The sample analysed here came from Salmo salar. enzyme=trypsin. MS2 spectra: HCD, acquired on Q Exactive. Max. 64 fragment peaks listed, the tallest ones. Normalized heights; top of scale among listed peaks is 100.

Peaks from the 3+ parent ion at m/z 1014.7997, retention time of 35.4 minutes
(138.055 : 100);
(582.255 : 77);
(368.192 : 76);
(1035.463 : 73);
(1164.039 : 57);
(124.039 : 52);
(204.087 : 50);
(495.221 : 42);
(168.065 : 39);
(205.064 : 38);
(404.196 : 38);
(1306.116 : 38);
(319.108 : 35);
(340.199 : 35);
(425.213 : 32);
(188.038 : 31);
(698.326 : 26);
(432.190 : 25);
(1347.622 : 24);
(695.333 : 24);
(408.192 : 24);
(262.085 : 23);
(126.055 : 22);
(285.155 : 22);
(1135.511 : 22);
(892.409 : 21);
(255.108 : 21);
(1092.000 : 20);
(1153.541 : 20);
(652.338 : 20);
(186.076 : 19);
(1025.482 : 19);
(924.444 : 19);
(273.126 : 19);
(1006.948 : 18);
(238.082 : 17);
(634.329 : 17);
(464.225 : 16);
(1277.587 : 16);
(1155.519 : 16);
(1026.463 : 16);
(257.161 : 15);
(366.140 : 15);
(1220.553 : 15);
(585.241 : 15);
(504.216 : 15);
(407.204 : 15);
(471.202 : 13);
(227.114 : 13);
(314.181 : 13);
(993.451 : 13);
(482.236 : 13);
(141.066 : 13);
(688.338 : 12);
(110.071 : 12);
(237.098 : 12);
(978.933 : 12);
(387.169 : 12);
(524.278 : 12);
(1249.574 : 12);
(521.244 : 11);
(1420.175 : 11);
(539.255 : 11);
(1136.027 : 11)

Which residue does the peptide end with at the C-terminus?
The residue is lysine (K).

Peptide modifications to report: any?
Reportable modification: yes; oxidation on M2 and carbamidomethylation on C30.

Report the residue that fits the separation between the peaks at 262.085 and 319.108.
With a residue mass of 57.021, glycine (G) matches the gap of 57.023.

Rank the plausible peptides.
- GM(ox)GGLGGGLGSLGGGDFTSTGHQTTQISSC(cam)TK	99%

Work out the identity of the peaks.
110.071 (immonium H), 141.066 (b2-CH4SO), 205.064 (b2), 255.108 (b4-CH4SO), 262.085 (b3), 285.155 (int GGLG), 319.108 (b4), 368.192 (b5-CH4SO), 404.196 (a5), 408.192 (y3), 425.213 (b6-CH4SO), 432.190 (b5), 471.202 (b6-H2O), 482.236 (b7-CH4SO), 495.221 (y4), 539.255 (b8-CH4SO), 582.255 (y5), 585.241 (b8-H2O), 652.338 (b9-CH4SO), 695.333 (y6), 698.326 (b9-H2O), 892.409 (y16++), 924.444 (y8), 1006.948 (y19++), 1025.482 (y9), 1026.463 (y20-H2O++), 1035.463 (y20++), 1092.000 (y21++), 1135.511 (y22++), 1153.541 (y10), 1155.519 (y23-NH3++), 1164.039 (y23++), 1220.553 (y24++), 1277.587 (y26++), 1306.116 (y27++), 1347.622 (y12)

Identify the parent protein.
Fibrinogen alpha chain (LOC106578169, A0A1S3N9Y0), residues 337 to 368.

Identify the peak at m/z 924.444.
The peak at m/z 924.444 is assigned to y8, which represents the last 8 residues (TQISSCTK), charge 1+.

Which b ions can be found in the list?
b2, b3, b4 and b5.